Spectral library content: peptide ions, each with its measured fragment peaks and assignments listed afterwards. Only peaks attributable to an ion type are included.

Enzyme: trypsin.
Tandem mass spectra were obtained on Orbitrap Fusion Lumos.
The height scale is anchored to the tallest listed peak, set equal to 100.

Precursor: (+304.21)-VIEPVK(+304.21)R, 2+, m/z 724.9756
175.118 18 y1+
305.214 19 intact tag
376.289 23 a1+
402.275 20 y4++
404.283 75 b1+
517.367 26 b2+
523.340 3 y6++
590.395 5 y2-NH3+
607.422 6 y2+
618.419 4 a3+
629.431 7 PVK(+304.21) internal
637.917 14 b6++
646.409 50 b3+
715.967 7 precursor-H2O++
716.463 97 precursor-NH3++
786.514 21 y4-NH3+
803.541 100 y4+
842.532 6 b5+
914.576 4 y5-H2O+
915.561 6 y5-NH3+
932.584 25 y5+
1028.642 9 y6-NH3+
1045.667 72 y6+
Match probability: 99%